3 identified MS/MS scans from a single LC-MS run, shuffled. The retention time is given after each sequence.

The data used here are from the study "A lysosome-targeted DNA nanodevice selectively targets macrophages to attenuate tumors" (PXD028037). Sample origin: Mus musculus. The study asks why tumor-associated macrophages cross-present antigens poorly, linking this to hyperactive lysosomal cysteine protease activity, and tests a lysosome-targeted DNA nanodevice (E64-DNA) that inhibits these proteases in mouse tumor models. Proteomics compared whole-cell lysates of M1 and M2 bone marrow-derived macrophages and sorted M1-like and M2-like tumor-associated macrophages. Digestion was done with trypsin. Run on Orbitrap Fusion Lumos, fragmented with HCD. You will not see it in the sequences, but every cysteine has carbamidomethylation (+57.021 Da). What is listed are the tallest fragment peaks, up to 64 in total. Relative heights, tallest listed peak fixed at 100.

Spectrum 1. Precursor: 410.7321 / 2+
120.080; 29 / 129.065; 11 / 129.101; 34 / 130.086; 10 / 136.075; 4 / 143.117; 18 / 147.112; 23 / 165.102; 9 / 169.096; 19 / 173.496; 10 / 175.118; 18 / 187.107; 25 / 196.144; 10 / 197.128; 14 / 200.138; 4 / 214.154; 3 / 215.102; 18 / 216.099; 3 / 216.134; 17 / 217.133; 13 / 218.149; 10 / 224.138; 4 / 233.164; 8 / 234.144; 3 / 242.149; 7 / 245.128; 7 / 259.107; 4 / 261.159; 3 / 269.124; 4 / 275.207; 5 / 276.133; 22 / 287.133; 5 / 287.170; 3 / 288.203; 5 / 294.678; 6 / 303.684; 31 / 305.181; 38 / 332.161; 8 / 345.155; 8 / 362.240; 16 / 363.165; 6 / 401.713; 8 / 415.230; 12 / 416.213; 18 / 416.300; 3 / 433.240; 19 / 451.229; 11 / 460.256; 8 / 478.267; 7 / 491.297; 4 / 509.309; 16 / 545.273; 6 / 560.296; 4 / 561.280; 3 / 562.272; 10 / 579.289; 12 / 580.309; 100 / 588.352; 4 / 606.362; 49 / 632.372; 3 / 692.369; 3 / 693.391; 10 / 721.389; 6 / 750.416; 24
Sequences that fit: {"VDPFSKK": "99%"}
Labelled peaks:
- y_5, 606.362
- y_1-H2O, 129.101
- y_5 2+, 303.684
- immonium F, 120.080
- a_2, 187.107
- y_1, 147.112
- b_2, 215.102
- y_4, 509.309
- y_3, 362.240
- y_1-NH3, 130.086
- PFS internal, 332.161
- PFSK internal, 460.256
- y_5-H2O 2+, 294.678
- y_6, 721.389
- y_2, 275.207
- y_4-H2O, 491.297
- y_5-H2O, 588.352
Elution time: 49.6 minutes

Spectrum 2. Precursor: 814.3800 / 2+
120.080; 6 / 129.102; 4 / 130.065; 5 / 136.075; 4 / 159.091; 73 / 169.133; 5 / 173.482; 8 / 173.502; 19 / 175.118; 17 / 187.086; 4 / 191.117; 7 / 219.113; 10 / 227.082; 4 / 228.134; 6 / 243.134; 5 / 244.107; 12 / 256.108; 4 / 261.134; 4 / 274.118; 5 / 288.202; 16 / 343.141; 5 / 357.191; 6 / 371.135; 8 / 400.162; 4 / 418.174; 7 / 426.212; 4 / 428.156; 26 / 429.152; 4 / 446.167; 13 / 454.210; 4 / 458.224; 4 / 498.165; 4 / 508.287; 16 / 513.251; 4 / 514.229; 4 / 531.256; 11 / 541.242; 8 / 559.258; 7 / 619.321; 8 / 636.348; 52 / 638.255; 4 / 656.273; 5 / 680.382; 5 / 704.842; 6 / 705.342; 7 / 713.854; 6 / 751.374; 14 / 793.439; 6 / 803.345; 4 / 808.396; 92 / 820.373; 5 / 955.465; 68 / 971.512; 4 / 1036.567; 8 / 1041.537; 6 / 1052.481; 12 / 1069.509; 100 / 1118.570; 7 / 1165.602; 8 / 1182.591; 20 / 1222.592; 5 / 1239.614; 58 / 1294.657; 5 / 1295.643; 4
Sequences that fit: {"N(deam)SWGLNFGDQGYIR": "98%"}
Labelled peaks:
- y_9, 1069.509
- y_7, 808.396
- immonium W, 159.091
- y_8, 955.465
- y_11, 1239.614
- y_5, 636.348
- b_4-H2O, 428.156
- y_10, 1182.591
- y_1, 175.118
- y_2, 288.202
- y_4, 508.287
- y_6, 751.374
- b_4, 446.167
- y_9-NH3, 1052.481
- WG internal, 244.107
- a_5, 531.256
- b_5-H2O, 541.242
- b_3-H2O, 371.135
- y_5-NH3, 619.321
- a_4, 418.174
- y_12-NH3 2+ 13C, 705.342
- b_5, 559.258
- immonium F, 120.080
- y_12-NH3 2+, 704.842
- LN internal, 228.134
- WGL internal, 357.191
- b_6-NH3, 656.273
- SW internal, 274.118
- y_11-NH3, 1222.592
- immonium Y, 136.075
- SW-H2O internal, 256.108
Elution time: 147.1 minutes

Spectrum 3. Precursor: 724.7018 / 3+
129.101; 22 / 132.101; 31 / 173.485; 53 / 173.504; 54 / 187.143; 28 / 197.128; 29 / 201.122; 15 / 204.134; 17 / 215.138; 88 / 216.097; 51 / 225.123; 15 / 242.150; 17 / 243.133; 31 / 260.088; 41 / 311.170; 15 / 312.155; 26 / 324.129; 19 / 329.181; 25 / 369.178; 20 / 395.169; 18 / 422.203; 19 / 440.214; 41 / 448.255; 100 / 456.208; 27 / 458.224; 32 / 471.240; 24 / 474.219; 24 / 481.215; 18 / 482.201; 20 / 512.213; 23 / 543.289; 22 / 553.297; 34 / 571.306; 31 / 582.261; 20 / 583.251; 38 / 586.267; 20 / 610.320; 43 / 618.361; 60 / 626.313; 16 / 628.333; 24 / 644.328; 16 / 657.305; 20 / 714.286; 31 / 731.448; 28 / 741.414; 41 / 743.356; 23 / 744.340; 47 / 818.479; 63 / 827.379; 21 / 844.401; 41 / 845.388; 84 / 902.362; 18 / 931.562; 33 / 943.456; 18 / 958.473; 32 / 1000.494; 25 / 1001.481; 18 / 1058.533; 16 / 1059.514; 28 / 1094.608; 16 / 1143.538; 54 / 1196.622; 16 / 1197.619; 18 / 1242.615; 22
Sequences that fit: {"EISQLGISGDITLTSAN(deam)HAMI": "98%"}
Labelled peaks:
- a_2, 215.138
- y_8, 845.388
- y_7, 744.340
- b_6-H2O, 610.320
- SGD internal, 260.088
- b_7, 741.414
- b_4-H2O, 440.214
- b_5-H2O, 553.297
- b_4, 458.224
- y_9, 958.473
- b_5, 571.306
- y_1, 132.101
- b_2, 243.133
- y_10, 1059.514
- b_3-H2O, 312.155
- b_10, 1000.494
- ISQ internal, 329.181
- y_4, 471.240
- b_6, 628.333
- y_8-H2O, 827.379
- y_6, 657.305
- y_5, 586.267
- AN(deam)H internal, 324.129
- AN(deam)HA internal, 395.169
- b_12-NH3, 1197.619
- b_12-H2O, 1196.622
- y_12 2+, 644.328
- b_2-H2O, 225.123
- ISQ-H2O internal, 311.170
Elution time: 158.8 minutes